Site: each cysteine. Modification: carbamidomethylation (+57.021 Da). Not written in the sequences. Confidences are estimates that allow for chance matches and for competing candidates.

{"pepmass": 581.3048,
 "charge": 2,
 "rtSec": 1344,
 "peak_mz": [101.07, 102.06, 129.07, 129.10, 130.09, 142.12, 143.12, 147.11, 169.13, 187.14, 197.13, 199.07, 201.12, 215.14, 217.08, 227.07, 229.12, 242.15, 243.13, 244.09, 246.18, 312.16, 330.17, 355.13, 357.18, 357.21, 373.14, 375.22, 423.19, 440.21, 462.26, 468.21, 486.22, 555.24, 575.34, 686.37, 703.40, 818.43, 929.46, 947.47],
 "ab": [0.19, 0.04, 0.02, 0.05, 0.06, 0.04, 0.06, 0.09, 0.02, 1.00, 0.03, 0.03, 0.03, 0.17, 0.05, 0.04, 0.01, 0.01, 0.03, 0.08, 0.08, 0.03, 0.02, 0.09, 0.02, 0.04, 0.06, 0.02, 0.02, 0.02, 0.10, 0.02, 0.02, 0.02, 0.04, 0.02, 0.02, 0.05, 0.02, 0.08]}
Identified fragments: 101.07: imm. Q | 102.06: imm. E | 129.10: y1-H2O | 130.09: y1-NH3 | 147.11: y1 | 187.14: a2 | 197.13: b2-H2O | 199.07: internal-SE-H2O | 201.12: internal-LS | 215.14: b2 | 217.08: internal-SE | 229.12: internal-EV | 242.15: internal-QL | 243.13: internal-LE | 244.09: internal-DQ | 246.18: y2 | 312.16: internal-LSE-H2O | 330.17: internal-LSE | 355.13: internal-EDQ-H2O | 357.18: internal-DQL | 357.21: y3-H2O | 373.14: internal-EDQ | 375.22: y3 | 462.26: y4 | 486.22: internal-LEDQ | 575.34: y5 | 686.37: y6-NH3 | 703.40: y6 | 818.43: y7 | 929.46: y8-H2O | 947.47: y8
Plausible peptides: {"TLEDQLSEVK": "99%"}
Modifications: none; Molecular formula: C49H84N12O20; Theoretical neutral mass: 1160.5925 Da; Measured neutral mass: 1160.595 Da; Residues whose order the peaks leave open: T1-L2

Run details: The specimen is from Mus musculus. Proteolysis: trypsin. What were the spectra measured on? Q Exactive.